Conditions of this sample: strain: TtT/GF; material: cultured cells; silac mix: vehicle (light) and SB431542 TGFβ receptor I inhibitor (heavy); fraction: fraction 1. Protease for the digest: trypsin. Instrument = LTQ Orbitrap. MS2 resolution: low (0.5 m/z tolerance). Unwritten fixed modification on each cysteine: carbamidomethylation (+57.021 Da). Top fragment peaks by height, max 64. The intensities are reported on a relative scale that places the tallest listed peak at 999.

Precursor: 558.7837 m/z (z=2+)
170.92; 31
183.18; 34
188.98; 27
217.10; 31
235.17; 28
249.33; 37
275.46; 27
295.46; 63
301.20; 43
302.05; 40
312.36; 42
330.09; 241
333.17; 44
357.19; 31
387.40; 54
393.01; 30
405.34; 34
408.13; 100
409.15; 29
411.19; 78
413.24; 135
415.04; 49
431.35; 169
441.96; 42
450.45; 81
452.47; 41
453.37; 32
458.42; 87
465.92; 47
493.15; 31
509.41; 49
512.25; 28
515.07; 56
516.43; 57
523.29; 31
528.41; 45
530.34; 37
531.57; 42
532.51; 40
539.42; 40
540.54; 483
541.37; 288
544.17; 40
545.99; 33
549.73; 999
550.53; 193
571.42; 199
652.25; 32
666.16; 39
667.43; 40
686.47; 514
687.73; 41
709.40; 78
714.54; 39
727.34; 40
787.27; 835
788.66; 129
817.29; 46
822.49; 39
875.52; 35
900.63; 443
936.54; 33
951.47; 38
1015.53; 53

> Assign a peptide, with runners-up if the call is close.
{"TDLTDYLNR[+6.0201]": 0.99}

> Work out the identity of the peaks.
295.46 y2; 408.13 y3; 571.42 y4; 686.47 y5; 787.27 y6; 900.63 y7; 1015.53 y8; 217.10 b2; 330.09 b3; 431.35 b4; 709.40 b6; 822.49 b7; 936.54 b8; 312.36 b3-18; 413.24 b4-18; 528.41 b5-18; 549.73 p-18^2; 409.15 y3 13C

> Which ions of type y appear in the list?
y2, y3, y4, y5, y6, y7 and y8.